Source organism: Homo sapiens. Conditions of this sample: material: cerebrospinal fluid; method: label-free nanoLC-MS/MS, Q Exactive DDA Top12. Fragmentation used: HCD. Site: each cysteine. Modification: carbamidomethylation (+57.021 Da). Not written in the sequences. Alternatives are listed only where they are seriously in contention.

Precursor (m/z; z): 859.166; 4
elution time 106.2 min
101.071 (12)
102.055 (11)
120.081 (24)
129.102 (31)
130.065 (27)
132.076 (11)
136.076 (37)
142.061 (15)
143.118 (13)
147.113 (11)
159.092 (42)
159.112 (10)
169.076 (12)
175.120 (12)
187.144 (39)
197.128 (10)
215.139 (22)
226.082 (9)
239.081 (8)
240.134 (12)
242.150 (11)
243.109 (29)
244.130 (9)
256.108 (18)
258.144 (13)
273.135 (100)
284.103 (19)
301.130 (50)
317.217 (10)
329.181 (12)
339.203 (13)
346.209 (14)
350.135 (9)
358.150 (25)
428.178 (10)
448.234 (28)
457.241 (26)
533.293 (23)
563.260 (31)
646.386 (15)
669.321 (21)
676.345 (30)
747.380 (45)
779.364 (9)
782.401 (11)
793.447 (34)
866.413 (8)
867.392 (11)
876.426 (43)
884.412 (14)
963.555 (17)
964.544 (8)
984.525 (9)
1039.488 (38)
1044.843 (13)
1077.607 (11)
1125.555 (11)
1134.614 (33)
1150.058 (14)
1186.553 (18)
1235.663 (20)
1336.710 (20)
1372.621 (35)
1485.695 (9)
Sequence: NWGLSVYADKPETTKEQLGEFYEALDCLR picked at isotope +1 [0.90]
Modified residues: only the fixed ones
Matched intensity: 52%
Bonds covered: 13 of 28
Neutral mass: 3432.635 Da (M+1 peak)
Stretches of unproven order: N1-W2, L4-K10, P11-Q17, G19-E20, C27-L28
Peak identities:
mz,ion
273.14,a2
301.13,b2
747.38,y6
876.43,y7
159.09,Imm-W
1039.49,y8
136.08,Imm-Y
1372.62,y11
563.26,y4
676.35,y5
448.23,y3
358.15,b3
120.08,Imm-F
284.10,b2-NH3
1186.55,y9
1150.06,y19++
1044.84,y27+++
258.14,KE internal
175.12,y1
240.13,KE-H2O internal
101.07,Imm-Q
242.15,QL internal
102.06,Imm-E
244.13,DK internal
1485.70,y12
350.14,YAD internal